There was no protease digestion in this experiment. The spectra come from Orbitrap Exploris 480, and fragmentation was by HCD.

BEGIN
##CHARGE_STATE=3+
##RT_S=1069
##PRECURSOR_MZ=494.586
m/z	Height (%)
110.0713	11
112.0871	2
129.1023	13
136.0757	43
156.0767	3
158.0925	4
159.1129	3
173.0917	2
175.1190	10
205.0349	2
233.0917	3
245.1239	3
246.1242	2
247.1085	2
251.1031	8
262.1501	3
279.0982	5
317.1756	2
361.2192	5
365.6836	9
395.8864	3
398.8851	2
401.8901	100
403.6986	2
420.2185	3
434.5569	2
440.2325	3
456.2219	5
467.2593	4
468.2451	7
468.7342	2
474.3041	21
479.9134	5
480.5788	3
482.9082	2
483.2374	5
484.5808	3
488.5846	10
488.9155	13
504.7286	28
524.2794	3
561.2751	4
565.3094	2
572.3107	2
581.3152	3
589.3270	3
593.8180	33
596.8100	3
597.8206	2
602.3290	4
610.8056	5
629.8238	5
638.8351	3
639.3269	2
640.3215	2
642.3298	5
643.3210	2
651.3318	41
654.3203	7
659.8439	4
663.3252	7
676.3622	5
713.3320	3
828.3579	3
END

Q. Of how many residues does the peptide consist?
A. Residue count: 13.

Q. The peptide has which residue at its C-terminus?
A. Arginine [R].

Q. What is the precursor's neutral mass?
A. 1480.736 Da [(m/z − 1.00728) × 3].

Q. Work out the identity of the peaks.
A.
y1 +R: 175.1190
y2 +S: 262.1501
y3 +V: 361.2192
y4 +I: 474.3041
y5 +D: 589.3270
y6 +S: 676.3622
y8^2 +TR: 467.2593
y11^2 +GGR: 602.3290
y11^3: 401.8901
y12^2 +D: 659.8439
y12^3: 440.2325
b2 +YD: 279.0982
b7^2: 403.6986
b9^2 +SD: 504.7286
b10^2 +I: 561.2751
b11^2 +V: 610.8056
b12^2 +S: 654.3203
y1-NH3: 158.0925
y2-NH3: 245.1239
y10-NH3^2: 565.3094
y11-NH3^2: 593.8180
y12-NH3^2: 651.3318
a2: 251.1031
p-H2O^3: 488.5846
p-NH3^3: 488.9155
imm(R-NH3): 112.0871
imm(Y): 136.0757

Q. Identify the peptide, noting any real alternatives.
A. YDGGRTRSDIVSR (prob. 99%)